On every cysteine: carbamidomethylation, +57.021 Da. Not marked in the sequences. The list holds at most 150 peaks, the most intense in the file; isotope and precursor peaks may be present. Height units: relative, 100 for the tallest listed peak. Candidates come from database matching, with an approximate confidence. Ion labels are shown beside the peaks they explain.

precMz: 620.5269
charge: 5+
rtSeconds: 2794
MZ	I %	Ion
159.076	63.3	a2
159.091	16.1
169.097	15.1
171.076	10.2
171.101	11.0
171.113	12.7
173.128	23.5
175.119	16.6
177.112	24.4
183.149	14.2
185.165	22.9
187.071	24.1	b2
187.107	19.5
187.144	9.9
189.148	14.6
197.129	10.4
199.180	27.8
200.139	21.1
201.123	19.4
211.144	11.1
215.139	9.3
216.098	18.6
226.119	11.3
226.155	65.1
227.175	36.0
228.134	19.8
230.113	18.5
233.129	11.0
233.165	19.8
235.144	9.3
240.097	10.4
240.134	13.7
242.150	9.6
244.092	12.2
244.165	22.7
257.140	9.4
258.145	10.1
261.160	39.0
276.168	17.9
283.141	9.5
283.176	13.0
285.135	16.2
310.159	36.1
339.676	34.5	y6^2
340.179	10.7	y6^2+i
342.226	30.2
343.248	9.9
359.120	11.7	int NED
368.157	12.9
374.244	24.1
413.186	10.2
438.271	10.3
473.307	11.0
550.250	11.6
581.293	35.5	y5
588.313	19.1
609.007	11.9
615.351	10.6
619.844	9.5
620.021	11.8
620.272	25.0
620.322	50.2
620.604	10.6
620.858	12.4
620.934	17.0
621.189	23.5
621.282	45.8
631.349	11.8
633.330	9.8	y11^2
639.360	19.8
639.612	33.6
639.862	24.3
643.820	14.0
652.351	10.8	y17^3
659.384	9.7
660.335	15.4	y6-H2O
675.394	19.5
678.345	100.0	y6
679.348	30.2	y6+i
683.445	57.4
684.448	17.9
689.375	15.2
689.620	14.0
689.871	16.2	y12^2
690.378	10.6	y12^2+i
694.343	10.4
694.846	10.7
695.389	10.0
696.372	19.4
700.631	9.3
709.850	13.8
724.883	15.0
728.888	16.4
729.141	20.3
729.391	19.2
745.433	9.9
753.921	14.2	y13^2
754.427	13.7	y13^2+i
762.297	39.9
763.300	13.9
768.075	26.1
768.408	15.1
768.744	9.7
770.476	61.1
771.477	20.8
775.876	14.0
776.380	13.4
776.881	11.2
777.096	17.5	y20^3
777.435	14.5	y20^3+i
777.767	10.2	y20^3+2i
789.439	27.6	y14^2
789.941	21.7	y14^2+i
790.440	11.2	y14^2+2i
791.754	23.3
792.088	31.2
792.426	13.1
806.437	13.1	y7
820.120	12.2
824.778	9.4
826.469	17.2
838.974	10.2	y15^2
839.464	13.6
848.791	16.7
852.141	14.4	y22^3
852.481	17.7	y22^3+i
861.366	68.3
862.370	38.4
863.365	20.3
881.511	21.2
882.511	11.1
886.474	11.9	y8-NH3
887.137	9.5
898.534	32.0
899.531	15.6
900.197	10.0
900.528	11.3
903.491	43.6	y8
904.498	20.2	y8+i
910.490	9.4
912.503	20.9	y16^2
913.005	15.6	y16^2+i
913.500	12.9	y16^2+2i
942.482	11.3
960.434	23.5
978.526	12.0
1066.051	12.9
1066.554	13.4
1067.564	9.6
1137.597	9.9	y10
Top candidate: DANEDPKFVKMFVAKLQAYPKPPYSSK, probability 99%
Modifications: none
Monoisotopic mass: 3097.5947 Da
Mass error: +1.1 ppm
Intensity explained: 24%
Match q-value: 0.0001
Protein match: DnaJ homolog subfamily C member 22 (wus, Q9VX95)
Location: 105-131
Neutral mass: 3097.598 Da

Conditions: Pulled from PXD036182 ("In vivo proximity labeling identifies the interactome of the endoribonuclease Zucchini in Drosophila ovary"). The origin of the sample is Drosophila melanogaster. Conditions of this sample: material: ovary; genotype: transgenic Zucchini-TurboID; treatment: bait: Zucchini-TurboID; extract: streptavidin-enriched biotinylated peptides. Cleaved with trypsin. The mass spectrometer used was Orbitrap Eclipse, with HCD as the fragmentation method.